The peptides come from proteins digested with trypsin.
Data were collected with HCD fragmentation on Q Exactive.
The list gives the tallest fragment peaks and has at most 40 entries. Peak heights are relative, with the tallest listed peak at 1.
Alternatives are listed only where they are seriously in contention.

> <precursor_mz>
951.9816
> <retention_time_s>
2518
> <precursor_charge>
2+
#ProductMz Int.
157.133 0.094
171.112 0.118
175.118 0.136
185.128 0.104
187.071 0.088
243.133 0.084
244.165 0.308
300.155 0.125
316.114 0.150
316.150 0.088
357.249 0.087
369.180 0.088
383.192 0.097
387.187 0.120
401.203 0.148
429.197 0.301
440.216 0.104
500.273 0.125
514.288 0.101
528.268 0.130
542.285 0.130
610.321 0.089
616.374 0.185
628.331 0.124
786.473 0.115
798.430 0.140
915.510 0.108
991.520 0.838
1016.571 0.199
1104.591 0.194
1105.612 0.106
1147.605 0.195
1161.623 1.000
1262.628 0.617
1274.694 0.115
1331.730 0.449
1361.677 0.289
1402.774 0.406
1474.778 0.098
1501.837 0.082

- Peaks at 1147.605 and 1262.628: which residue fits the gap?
  The gap amounts to 115.023; the matching residue is aspartate (D) at residue mass 115.027.

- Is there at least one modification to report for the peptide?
  No modifications to list.

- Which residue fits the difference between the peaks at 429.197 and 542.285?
  Between the peaks lies a gap of 113.088, matching leucine or isoleucine (L/I), for which the residue mass is 113.084.

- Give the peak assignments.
  244.165	y2
357.249	y3
786.473	y8
915.510	y9
1016.571	y10
1147.605	y11
1262.628	y12
1361.677	y13
1474.778	y14
171.112	b2
300.155	b3
429.197	b4
542.285	b5
500.273	y10-NH3++
401.203	a4
514.288	a5
316.114	internal-GEE

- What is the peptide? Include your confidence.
  IGEELVDMTEGTGLTLPK
Chance of being right: 90%
Competing matches: none

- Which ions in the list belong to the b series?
  b2, b3, b4 and b5.

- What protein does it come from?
  Isoflavone 2'-hydroxylase-like (LOC104242824, A0A1U7YBQ6, Nicotiana sylvestris), residues 480 to 497; number of other genes with the same peptide: 1.

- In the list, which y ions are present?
  y2, y3, y8, y9, y10, y11, y12, y13 and y14.